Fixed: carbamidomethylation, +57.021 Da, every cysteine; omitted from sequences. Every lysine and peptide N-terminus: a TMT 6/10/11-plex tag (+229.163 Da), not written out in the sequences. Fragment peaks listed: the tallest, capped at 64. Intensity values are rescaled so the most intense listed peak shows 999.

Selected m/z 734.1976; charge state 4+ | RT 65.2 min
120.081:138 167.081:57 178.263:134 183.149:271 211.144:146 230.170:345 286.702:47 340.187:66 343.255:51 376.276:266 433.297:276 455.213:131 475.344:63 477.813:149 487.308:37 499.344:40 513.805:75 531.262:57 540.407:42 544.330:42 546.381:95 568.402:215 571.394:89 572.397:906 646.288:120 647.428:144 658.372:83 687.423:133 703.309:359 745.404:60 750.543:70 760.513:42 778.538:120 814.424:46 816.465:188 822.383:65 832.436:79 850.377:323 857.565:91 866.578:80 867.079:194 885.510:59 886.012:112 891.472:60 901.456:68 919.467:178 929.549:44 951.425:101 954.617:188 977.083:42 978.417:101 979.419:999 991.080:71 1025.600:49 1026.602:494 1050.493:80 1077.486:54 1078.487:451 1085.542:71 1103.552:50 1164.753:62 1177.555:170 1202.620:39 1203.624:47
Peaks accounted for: 376.276 (y1 +K); 433.297 (y2 +G); 546.381 (y3 +L); 647.428 (y4 +T); 760.513 (y5 +L); 857.565 (y6 +P); 954.617 (y7 +P); 477.813 (y7++); 1164.753 (y9 +PL); 866.578 (y12++ +PLK); 343.255 (b1 +L); 487.308 (b3 +GS); 544.330 (b4 +G); 658.372 (b5 +N); 745.404 (b6 +S); 832.436 (b7 +S); 919.467 (b8 +S); 1103.552 (b10 +PS); 1202.620 (b11 +V); 885.510 (b14++ +PLK); 814.424 (b7-H2O); 901.456 (b8-H2O); 1085.542 (b10-H2O); 891.472 (a8); 568.402 (PLK internal); 778.538 (PLKPL internal); 230.170 (intact tag); 886.012 (b14++ 13C); 1203.624 (b11 13C)
Putative IDs:
#1 LGSGNSSSPSVPLKPLPPLTLGK [near certain, 99%]
Mods: only the fixed ones
Theoretical neutral mass: 2932.7570 Da
Precursor mass error: +1.5 ppm
Matched intensity: 33%
Another precursor seems to contribute: ADDDGFEVVPIEDPVK, 3+, precursor 735.06. Ions: 475.344 (y2); 531.262 (b3); 572.397 (y3); 646.288 (b4); 687.423 (y4); 703.309 (b5); 816.465 (y5); 850.377 (b6); 929.549 (y6); 979.419 (b7); 1026.602 (y7); 1078.487 (b8); 1177.555 (b9)

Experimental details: Organism: Cricetulus griseus. Sample details: tmt channels: CHO-K1-IgG cells, CHL-YN-IgG cells, lung tissue (triplicates); fraction: 23. The peptides result from digestion with trypsin. Instrument and fragmentation method: Orbitrap Fusion Lumos, HCD.